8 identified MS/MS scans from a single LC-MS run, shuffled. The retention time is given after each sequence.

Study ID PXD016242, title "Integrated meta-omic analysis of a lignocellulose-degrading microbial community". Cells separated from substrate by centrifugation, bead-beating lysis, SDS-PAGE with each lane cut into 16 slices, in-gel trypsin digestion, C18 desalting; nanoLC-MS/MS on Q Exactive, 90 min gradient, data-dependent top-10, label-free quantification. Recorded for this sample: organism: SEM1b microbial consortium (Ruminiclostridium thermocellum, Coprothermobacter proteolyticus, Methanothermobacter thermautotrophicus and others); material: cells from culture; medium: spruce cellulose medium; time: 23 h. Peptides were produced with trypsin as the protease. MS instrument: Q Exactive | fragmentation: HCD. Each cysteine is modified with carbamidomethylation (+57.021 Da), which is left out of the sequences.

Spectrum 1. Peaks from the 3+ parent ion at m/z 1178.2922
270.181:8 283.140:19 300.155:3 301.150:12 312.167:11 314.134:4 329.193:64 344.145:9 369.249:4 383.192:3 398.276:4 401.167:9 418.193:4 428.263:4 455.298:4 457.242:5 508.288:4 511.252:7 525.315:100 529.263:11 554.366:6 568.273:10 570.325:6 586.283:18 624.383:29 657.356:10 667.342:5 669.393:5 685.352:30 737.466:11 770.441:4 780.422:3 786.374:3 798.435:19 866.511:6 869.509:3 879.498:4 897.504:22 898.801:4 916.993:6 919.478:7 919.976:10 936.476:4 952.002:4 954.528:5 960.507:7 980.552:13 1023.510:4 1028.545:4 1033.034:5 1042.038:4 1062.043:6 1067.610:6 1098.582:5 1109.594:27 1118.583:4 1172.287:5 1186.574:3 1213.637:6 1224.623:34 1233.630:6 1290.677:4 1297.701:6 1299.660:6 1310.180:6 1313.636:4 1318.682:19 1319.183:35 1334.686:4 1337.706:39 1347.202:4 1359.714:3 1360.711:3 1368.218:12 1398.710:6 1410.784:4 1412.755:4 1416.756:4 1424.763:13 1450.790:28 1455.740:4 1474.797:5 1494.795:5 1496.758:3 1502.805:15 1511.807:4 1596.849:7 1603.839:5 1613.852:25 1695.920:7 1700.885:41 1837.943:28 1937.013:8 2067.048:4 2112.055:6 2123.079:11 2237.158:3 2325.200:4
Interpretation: DLDGKGVLVGLTEIGEVHSYIIDENEIVPVPGR (prob. 99%)
Fragment annotation: y5 = 525.32; y3 = 329.19; y15 = 1700.89; y12 = 1337.71; y24(2+) iso1 = 1319.18; y11 = 1224.62; b7 = 685.35; y6 = 624.38; y16 = 1837.94; y13 = 1450.79; y10 = 1109.59; y14 = 1613.85; b9 = 897.50; y24(2+) = 1318.68; b8 = 798.44; b6 = 586.28; y28(2+) = 1502.81; y9 = 980.55; y26(2+) = 1424.76; y25(2+) = 1368.22; internal-DGK = 301.15; y7 = 737.47; y19 = 2123.08; y3-NH3 = 312.17; b5 = 529.26; b6-H2O = 568.27; a7 = 657.36; y16(2+) iso1 = 919.98; b3 = 344.15; b4 = 401.17; y17 = 1937.01; internal-GVL = 270.18; y16(2+) = 919.48; b17 = 1695.92; b19(2+) = 960.51; b5-H2O = 511.25; b16 = 1596.85; b26(2+) = 1398.71; y22(2+) = 1233.63; y24-NH3(2+) = 1310.18; b18(2+) = 916.99; b11 = 1067.61; b13 = 1297.70; y8 = 866.51; y19(2+) = 1062.04; b21(2+) = 1098.58; p-H2O(3+) = 1172.29; b10 = 954.53; b7-H2O = 667.34; b20-H2O(2+) = 1033.03; b19-NH3(2+) = 952.00; b20(2+) = 1042.04; b14 = 1410.78; a8 = 770.44; y5-NH3 = 508.29; internal-GVLV = 369.25; y20(2+) = 1118.58; b9-H2O = 879.50; internal-KGVL = 398.28; y4 = 428.26; internal-EIG = 300.16; b8-H2O = 780.42; y25-NH3(2+) = 1359.71; a9 = 869.51
Retention time: 63.4 min

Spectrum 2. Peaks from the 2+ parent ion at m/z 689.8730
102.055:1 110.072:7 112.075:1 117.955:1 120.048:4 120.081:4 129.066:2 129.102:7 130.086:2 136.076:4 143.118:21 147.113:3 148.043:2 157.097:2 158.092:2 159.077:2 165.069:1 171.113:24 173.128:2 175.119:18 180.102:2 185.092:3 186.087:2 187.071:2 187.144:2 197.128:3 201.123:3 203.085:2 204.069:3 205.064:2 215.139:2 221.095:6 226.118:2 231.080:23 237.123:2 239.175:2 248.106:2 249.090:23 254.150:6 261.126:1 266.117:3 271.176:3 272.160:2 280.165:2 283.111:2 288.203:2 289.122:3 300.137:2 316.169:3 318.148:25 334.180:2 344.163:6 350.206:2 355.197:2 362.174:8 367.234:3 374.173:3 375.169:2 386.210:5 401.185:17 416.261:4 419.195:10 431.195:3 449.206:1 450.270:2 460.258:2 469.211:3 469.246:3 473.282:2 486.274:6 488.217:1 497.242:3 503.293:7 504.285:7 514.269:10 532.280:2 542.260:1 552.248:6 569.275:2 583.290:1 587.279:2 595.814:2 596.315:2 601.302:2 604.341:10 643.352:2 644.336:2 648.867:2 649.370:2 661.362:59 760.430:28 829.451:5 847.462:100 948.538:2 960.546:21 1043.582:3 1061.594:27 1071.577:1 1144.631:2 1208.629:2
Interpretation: GIM[+15.9949]TLSVGTSGALR (prob. 99%)
Fragment annotation: y9 = 847.46; y7 = 661.36; y8 = 760.43; y11 = 1061.59; b3 = 318.15; b2 = 171.11; internal-M[+15.9949]T-H2O = 231.08; internal-M[+15.9949]T = 249.09; a2 = 143.12; y10 = 960.55; y1 = 175.12; b4-H2O = 401.19; b5-H2O = 514.27; b4 = 419.20; y6 = 604.34; internal-IM[+15.9949]T = 362.17; a5 = 504.29; y5 = 503.29; internal-VG-CO = 129.10; internal-M[+15.9949]T-CO = 221.10; internal-IM[+15.9949]T-H2O = 344.16; b3-CH4SO = 254.15; y9-H2O = 829.45; y4 = 416.26; internal-LS = 201.12; y11-H2O = 1043.58; internal-TL-H2O = 197.13; y2-NH3 = 271.18; internal-LS-CO = 173.13; internal-VG = 157.10; y12-CH4SO = 1144.63; y2 = 288.20; b5 = 532.28; internal-TL-CO = 187.14; y7-H2O = 643.35; y12-H2O(2+) iso1 = 596.32; internal-GA = 129.07; y1-NH3 = 158.09; y12 = 1208.63; y7-NH3 = 644.34; b6-H2O = 601.30; internal-TL = 215.14; b3-H2O = 300.14; internal-GT = 159.08; y12-H2O(2+) = 595.81; b4-CH4SO = 355.20; internal-M[+15.9949]TLS = 449.21; internal-IM[+15.9949] = 261.13
Retention time: 30.0 min

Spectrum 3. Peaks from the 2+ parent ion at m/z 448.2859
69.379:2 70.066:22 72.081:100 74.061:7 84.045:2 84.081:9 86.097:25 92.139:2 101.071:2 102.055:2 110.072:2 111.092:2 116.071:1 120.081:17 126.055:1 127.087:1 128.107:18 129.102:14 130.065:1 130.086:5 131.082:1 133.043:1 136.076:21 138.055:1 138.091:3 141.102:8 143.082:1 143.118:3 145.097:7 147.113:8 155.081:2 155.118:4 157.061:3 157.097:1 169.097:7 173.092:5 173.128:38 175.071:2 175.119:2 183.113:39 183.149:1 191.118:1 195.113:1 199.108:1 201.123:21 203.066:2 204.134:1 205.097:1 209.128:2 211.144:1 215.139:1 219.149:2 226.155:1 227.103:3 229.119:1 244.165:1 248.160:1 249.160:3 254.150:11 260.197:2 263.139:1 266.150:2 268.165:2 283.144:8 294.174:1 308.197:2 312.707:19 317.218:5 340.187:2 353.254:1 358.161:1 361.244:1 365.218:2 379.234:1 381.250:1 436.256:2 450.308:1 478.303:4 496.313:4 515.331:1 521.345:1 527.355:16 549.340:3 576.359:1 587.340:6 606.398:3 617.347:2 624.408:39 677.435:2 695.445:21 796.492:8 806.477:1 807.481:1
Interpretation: VTAPPLGLK (prob. 99%)
Fragment annotation: imm V = 72.08; y6 = 624.41; b2-H2O = 183.11; a2 = 173.13; imm L/I = 86.10; imm P = 70.07; b2 = 201.12; y7 = 695.45; y6(2+) = 312.71; y5 = 527.36; y1-H2O = 129.10; b3-H2O = 254.15; imm K-NH3 = 84.08; internal-AP-CO = 141.10; y8 = 796.49; y1 = 147.11; internal-AP = 169.10; internal-TA-CO = 145.10; imm T = 74.06; y3 = 317.22; internal-TA = 173.09; y1-NH3 = 130.09; internal-PPLGL = 478.30; internal-TA-H2O = 155.08; y2 = 260.20; internal-PPLG = 365.22; internal-APP = 266.15; internal-PPL = 308.20; internal-PLG = 268.17; internal-PL-CO = 183.15; internal-PLGL = 381.25; internal-PL = 211.14; a3 = 244.17; internal-APPL = 379.23; internal-PP = 195.11
Retention time: 27.2 min

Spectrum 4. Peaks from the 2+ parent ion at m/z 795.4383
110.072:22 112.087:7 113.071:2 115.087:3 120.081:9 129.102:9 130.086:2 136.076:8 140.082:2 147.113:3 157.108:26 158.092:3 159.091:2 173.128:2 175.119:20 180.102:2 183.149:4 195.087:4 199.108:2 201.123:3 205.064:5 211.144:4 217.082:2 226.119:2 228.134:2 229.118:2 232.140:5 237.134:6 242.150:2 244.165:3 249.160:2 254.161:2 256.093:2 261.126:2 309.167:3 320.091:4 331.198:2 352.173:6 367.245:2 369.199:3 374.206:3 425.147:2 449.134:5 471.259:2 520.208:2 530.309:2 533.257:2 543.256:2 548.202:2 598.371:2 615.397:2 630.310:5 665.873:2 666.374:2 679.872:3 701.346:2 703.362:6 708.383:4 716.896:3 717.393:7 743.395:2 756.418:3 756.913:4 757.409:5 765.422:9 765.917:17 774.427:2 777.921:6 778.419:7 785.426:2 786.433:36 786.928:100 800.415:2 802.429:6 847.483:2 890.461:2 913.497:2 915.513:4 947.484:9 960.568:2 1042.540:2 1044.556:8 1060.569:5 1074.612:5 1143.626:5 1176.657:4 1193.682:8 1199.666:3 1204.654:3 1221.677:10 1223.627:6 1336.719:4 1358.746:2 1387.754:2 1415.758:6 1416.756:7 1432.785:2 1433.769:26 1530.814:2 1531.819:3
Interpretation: RPLYIGFLGGFHGR (prob. 99%)
Fragment annotation: p-NH3(2+) = 786.93; p-H2O(2+) = 786.43; y1-H2O = 157.11; y13 = 1433.77; imm H = 110.07; y1 = 175.12; b11 = 1221.68; imm F = 120.08; y9 = 947.48; a11 = 1193.68; imm Y = 136.08; b13 iso1 = 1416.76; imm R-NH3 = 112.09; y13(2+) = 717.39; y11 = 1223.63; y3-NH3 = 352.17; b2-NH3 = 237.13; b13 = 1415.76; y6 = 630.31; y2 = 232.14; y10 = 1060.57; b10 = 1074.61; internal-PL = 211.14; y12 = 1336.72; b13(2+) = 708.38; internal-PL-CO = 183.15; internal-HG = 195.09; y3 = 369.20; b12(2+) = 679.87; y1-NH3 = 158.09; b11-NH3 = 1204.65; internal-PLY = 374.21; b4 = 530.31; b7 = 847.48; y7 = 743.40; internal-LGG = 228.13; b12 = 1358.75; b2 = 254.16; y8 = 890.46; a13 = 1387.75; b8 = 960.57; b3 = 367.25
Retention time: 35.9 min

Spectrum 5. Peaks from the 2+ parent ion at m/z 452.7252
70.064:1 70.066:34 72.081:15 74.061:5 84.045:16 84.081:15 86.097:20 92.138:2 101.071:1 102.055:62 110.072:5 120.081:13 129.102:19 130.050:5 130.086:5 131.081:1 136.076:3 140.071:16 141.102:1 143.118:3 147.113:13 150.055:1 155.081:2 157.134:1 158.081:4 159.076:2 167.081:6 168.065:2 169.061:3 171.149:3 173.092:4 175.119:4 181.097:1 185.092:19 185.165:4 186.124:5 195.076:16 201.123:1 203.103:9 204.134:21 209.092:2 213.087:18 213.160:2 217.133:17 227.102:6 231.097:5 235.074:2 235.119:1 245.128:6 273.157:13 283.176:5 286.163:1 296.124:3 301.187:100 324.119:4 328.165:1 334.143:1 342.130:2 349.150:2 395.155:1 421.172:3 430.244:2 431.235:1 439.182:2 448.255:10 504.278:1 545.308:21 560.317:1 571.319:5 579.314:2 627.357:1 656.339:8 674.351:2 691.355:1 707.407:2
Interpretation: ETEPFPGK (prob. 99%)
Fragment annotation: y3 = 301.19; a1 = 102.06; imm P = 70.07; y5 = 545.31; y2 = 204.13; y1-H2O = 129.10; b2-H2O = 213.09; internal-PF-CO = 217.13; imm E-H2O = 84.05; imm K-NH3 = 84.08; y1 = 147.11; imm F = 120.08; y5(2+) = 273.16; y4 = 448.26; a2 = 203.10; y6-H2O = 656.34; internal-PF = 245.13; internal-EP = 227.10; y3-H2O = 283.18; b2 = 231.10; y1-NH3 = 130.09; imm T = 74.06; y2-H2O = 186.12; b3-H2O = 342.13; internal-PG = 155.08; internal-EP-H2O = 209.09; y4-H2O = 430.24; y6 = 674.35; b4-H2O = 439.18
Retention time: 17.5 min

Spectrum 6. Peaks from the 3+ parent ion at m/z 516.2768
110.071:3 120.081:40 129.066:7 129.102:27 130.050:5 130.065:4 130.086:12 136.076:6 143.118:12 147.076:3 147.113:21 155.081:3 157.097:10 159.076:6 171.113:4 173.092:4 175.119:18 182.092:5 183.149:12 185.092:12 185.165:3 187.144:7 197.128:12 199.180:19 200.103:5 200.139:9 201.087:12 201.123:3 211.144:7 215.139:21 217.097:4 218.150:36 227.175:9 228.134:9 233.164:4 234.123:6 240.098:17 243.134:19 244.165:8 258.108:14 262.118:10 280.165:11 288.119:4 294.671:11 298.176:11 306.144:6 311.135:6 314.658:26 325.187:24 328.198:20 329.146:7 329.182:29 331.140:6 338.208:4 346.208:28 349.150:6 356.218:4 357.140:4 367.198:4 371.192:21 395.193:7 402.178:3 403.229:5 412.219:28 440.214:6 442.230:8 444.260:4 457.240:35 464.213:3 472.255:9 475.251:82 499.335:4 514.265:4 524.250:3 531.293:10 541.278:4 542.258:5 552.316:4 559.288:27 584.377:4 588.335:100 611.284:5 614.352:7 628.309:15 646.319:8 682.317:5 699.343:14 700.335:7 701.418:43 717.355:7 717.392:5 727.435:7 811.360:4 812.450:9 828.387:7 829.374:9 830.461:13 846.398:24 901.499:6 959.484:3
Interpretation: SPINFSAELLEQAK (prob. 98%)
Fragment annotation: y5 = 588.34; y4 = 475.25; y6 = 701.42; imm F = 120.08; y2 = 218.15; y4-H2O = 457.24; y3-NH3 = 329.18; b4 = 412.22; y3 = 346.21; y1-H2O = 129.10; b5 = 559.29; b8 = 846.40; internal-PIN = 325.19; internal-EL-CO = 215.14; y1 = 147.11; internal-LEQ = 371.19; y3-H2O = 328.20; internal-EL = 243.13; internal-LL-CO = 199.18; internal-EQ-H2O = 240.10; b6-H2O = 628.31; internal-EQ = 258.11; b7-H2O = 699.34; y7 = 830.46; internal-AE = 201.09; b2 = 185.09; internal-PI-CO = 183.15; y1-NH3 = 130.09; b3 = 298.18; b3-H2O = 280.17; y5(2+) = 294.67; internal-NF = 262.12; a5 = 531.29; a2 = 157.10; internal-IN = 228.13; internal-LL = 227.18; internal-PINF = 472.26; y2-H2O = 200.14; b8-NH3 = 829.37; y7-H2O = 812.45; b6 = 646.32; internal-LEQA = 442.23; internal-PI = 211.14; b7-NH3 = 700.34; b8-H2O = 828.39; b4-NH3 = 395.19; internal-EQA = 329.15; b7 = 717.36; internal-FSA = 306.14; internal-NFS-H2O = 331.14; internal-NF-CO = 234.12; internal-EQA-H2O = 311.14; internal-SA = 159.08; y8 = 901.50; internal-NFS = 349.15; internal-QA = 200.10; b5-NH3 = 542.26; internal-SAE = 288.12; b5-H2O = 541.28; internal-ELL-H2O = 338.21; internal-ELL = 356.22; internal-AE-CO = 173.09; y2-NH3 = 201.12; b9 = 959.48
Retention time: 46.5 min

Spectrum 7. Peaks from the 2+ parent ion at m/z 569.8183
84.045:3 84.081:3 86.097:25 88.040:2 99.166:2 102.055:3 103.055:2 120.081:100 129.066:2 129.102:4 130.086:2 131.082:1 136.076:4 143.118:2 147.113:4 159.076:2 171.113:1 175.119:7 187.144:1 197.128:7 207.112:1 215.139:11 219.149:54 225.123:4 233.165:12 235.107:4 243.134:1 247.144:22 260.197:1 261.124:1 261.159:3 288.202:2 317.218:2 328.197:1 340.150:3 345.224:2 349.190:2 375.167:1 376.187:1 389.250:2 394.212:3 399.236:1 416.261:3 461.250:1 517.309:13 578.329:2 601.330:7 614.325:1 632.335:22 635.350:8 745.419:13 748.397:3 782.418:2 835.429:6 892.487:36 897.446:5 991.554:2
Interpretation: FVFIDTAGIR (prob. 99%)
Fragment annotation: imm F = 120.08; a2 = 219.15; y8 = 892.49; imm L/I = 86.10; b2 = 247.14; y6 = 632.34; y7 = 745.42; y5 = 517.31; internal-FI-CO = 233.17; y1 = 175.12; b3 = 394.21; internal-FI = 261.16; y4 = 416.26; y3 = 345.22; imm D = 88.04; internal-GI-CO = 143.12; y9 = 991.55; internal-AG = 129.07; y2 = 288.20; y3-NH3 = 328.20; internal-FID = 376.19; internal-GI = 171.11; y6-H2O = 614.33; y4-NH3 = 399.24
Retention time: 44.0 min

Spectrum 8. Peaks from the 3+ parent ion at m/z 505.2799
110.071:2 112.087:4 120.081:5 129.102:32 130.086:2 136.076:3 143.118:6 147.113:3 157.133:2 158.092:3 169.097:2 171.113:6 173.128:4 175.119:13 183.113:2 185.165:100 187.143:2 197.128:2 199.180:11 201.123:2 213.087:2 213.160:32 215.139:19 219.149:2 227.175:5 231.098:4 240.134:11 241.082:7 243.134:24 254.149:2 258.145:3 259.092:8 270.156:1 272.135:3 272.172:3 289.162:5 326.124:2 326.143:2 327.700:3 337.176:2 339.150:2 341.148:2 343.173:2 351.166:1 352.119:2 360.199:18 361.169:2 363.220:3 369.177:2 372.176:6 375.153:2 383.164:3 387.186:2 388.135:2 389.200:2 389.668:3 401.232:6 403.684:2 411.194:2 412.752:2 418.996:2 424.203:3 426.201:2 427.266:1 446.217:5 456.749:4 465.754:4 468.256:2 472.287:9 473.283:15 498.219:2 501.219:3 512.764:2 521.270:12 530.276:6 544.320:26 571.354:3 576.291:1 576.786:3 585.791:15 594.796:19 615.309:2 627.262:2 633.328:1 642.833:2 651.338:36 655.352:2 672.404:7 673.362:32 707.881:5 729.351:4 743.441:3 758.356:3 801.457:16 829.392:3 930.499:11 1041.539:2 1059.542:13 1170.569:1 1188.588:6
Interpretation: VIIEEEKEALANR (prob. 99%)
Fragment annotation: a2 = 185.17; y11(2+) = 651.34; b2 = 213.16; y6 = 673.36; y5 = 544.32; internal-IE = 243.13; internal-IE-CO = 215.14; y10(2+) = 594.80; y3 = 360.20; y7 = 801.46; y4 = 473.28; y10-H2O(2+) = 585.79; y9 = 1059.54; y1 = 175.12; internal-EK-H2O = 240.13; y8 = 930.50; internal-II-CO = 199.18; internal-EE = 259.09; internal-EE-H2O = 241.08; y7(2+) = 401.23; internal-IEE = 372.18; y9(2+) = 530.28; y10 = 1188.59; y12(2+) = 707.88; y2 = 289.16; internal-II = 227.18; y8(2+) = 465.75; internal-EE-CO = 231.10; imm R-NH3 = 112.09; y8-H2O(2+) = 456.75; internal-EK = 258.15; internal-IEEE = 501.22; y2-NH3 = 272.14; y1-NH3 = 158.09; internal-EEE = 388.14; y6-H2O = 655.35; internal-EEK-H2O = 369.18; y3-NH3 = 343.17; b9 = 1041.54; b9-NH3(2+) = 512.76; internal-EEK = 387.19; y10-H2O = 1170.57
Retention time: 22.4 min